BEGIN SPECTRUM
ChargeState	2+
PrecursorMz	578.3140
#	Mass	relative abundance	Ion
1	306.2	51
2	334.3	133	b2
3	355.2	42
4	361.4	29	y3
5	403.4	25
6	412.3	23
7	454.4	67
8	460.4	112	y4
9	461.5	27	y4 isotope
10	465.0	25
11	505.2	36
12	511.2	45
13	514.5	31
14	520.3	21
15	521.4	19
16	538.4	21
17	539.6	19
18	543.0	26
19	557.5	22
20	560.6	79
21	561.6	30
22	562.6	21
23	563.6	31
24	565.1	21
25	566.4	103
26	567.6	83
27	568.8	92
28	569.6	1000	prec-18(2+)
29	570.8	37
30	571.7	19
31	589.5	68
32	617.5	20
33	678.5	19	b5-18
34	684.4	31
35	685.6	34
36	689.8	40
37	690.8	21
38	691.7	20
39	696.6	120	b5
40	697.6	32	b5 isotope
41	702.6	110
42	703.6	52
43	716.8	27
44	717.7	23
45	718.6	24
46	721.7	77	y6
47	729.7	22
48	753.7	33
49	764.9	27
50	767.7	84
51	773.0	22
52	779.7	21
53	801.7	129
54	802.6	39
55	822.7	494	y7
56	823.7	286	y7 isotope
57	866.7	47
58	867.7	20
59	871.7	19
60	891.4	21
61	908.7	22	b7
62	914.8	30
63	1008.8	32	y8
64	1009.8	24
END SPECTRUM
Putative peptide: FWTNFVITK 0.99
Mods: none
Chemical formula: C58H82N12O13
Mass error: +0.9 ppm
Bond coverage: 6 of 8
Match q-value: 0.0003
Protein: glutathione transferase (SELMODRAFT_125797, D8SVE8)
Residues: 99-107
Organism: Selaginella moellendorffii
Residues whose order the peaks leave open: N4-F5, T8-K9

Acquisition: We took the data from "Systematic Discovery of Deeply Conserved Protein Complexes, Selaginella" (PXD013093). The material is from Selaginella moellendorffii. The sample: run type: fraction series; material: green tissue; extract: native protein extract, size exclusion chromatography; fraction: SEC fraction 26. Cleaved with trypsin. These spectra were measured on Orbitrap Fusion Lumos. Fragment masses are of low resolution, good to about 0.5 m/z.